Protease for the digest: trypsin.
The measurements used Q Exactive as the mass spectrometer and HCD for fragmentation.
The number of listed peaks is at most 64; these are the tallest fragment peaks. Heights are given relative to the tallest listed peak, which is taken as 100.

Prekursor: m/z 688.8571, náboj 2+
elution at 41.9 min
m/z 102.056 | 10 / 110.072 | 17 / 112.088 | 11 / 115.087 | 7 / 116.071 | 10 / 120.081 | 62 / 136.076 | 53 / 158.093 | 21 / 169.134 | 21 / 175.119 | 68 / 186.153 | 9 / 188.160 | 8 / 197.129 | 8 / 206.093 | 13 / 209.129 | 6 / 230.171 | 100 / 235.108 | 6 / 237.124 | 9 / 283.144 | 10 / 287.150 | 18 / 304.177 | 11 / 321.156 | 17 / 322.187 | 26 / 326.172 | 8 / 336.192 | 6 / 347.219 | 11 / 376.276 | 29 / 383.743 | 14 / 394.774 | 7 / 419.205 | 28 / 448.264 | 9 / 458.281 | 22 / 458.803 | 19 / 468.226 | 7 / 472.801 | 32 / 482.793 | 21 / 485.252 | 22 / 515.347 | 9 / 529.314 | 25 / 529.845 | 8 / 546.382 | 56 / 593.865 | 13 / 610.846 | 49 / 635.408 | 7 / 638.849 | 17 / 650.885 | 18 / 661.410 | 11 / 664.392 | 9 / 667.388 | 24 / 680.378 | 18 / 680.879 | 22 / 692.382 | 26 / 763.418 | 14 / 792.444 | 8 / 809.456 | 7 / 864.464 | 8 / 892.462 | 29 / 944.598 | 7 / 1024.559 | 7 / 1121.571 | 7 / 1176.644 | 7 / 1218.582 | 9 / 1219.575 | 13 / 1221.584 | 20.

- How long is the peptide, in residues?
  8 residues in total.

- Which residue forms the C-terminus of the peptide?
  R, arginine.

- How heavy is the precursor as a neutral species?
  Taking the proton mass 1.00728 off the m/z and then multiplying by 2 gives 1375.700 Da.

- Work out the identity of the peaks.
  175.12 = y_1; 485.25 = y_3; 458.28 = b_1; 529.31 = b_2; 692.38 = b_3; 763.42 = b_4; 892.46 = b_5; 158.09 = y_1-NH3; 321.16 = y_2-NH3; 468.23 = y_3-NH3; 664.39 = a_3; 864.46 = a_5; 102.06 = immonium E; 112.09 = immonium R-NH3; 120.08 = immonium F; 136.08 = immonium Y; 230.17 = tag ion

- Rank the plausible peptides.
  (tmt)-K(succ)AYAEFYR
Estimated probability: 0.90

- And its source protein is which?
  Cytochrome c oxidase subunit 6C (Cox6c, Q9CPQ1), residues 48 to 55.

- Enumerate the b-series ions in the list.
  b1, b2, b3, b4 and b5.

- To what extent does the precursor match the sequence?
  The computed m/z is 688.8560; the error is therefore +1.6 ppm.

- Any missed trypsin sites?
  No.